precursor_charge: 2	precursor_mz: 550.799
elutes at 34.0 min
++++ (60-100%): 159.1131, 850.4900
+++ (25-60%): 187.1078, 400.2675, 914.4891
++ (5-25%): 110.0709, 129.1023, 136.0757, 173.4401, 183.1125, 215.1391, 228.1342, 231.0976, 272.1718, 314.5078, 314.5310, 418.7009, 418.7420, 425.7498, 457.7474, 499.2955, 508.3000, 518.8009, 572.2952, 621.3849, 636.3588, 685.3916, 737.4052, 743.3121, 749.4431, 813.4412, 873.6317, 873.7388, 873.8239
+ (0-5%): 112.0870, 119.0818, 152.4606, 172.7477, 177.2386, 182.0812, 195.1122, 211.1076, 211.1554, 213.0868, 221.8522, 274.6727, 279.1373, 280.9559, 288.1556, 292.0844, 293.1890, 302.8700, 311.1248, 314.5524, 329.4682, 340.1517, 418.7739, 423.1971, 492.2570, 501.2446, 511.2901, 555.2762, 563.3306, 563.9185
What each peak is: 279.1373 is y2, 572.2952 is y4, 813.4412 is y6, 914.4891 is y7, 457.7474 is y7++, 187.1078 is b2, 288.1556 is b3, 215.1391 is y2-CH4SO, 508.3000 is y4-CH4SO, 555.2762 is y4-NH3, 621.3849 is y5-CH4SO, 749.4431 is y6-CH4SO, 850.4900 is y7-CH4SO, 425.7498 is y7-CH4SO++, 511.2901 is b5-H2O, 159.1131 is a2, 518.8009 is p-CH4SO++, 499.2955 is int(TQLR), 110.0709 is immonium H, 112.0870 is immonium R-NH3
Peptide candidates:
  SVTQLRHM[Oxidation]L - 0.98
Mods: oxidation on M8 | Molecular formula: C46H81N15O14S | Bonds covered: 4 of 8 | Protein match: Protein CIP2A (CIP2A, Q8TCG1) | Position in protein: 308-316 | Taxon: Homo sapiens | Observed mass: 1099.583 Da | Order taken from the database: S1-V2, Q4-L5, R6-H7, M8-L9

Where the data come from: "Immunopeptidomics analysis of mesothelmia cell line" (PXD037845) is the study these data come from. Organism of origin: Homo sapiens. HLA class I immunopeptidome of a patient-derived epithelioid mesothelioma cell line, explored to find candidate tumor antigens (cancer testis antigens, endogenous retrovirus-derived and modified peptides) for vaccines. HLA-I peptides were immunoprecipitated from one cell line and fractionated into 10 pooled RP-HPLC fractions, each analysed by LC-MS/MS. Digestion: none; peptides measured without protease treatment. Instrument | Orbitrap Fusion.